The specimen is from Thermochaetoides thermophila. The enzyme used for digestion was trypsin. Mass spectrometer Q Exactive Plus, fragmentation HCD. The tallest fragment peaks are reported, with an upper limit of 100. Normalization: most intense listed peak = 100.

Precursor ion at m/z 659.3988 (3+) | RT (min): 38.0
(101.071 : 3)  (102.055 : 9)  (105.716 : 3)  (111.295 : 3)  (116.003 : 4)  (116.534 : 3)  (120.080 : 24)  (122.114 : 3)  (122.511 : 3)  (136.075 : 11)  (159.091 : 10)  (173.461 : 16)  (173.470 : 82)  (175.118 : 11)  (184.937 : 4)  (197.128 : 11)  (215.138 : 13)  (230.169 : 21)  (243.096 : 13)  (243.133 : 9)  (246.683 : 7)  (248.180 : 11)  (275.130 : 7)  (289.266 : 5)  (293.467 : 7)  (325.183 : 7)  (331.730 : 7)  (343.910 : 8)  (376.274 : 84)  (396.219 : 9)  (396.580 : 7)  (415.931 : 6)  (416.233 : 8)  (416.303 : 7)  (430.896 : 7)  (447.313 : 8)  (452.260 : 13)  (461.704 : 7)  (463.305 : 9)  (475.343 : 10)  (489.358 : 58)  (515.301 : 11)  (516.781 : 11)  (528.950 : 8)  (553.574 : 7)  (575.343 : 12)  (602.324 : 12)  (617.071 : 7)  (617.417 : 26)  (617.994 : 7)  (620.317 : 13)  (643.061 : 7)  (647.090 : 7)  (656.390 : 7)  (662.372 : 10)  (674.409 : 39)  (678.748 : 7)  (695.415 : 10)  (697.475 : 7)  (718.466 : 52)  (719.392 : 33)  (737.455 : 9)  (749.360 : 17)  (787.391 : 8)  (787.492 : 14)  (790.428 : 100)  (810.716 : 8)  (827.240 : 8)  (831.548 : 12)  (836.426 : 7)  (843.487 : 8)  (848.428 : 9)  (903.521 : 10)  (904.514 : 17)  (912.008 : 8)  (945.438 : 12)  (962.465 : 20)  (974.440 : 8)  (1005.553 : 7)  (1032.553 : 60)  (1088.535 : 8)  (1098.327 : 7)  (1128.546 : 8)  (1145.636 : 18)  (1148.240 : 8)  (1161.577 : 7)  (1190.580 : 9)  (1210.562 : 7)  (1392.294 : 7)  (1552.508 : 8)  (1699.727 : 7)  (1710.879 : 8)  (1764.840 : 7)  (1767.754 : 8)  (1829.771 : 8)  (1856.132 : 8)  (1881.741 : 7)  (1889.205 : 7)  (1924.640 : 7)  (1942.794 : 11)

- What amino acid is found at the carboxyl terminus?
  K (lysine).

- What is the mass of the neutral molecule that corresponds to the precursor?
  A neutral mass of 1975.175 Da follows from (m/z − 1.00728) × 3.

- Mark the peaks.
  376.274 y1
489.358 y2
617.417 y3
718.466 y4
831.548 y5
416.233 b2
515.301 b3
662.372 b4
719.392 b5
790.428 b6
1032.553 b8
1145.636 b9
101.071 immonium Q
102.055 immonium E
120.080 immonium F
230.169 intact tag

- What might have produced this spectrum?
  {"(tmt)-ADVFGAIELLTQLK(tmt)": 0.99}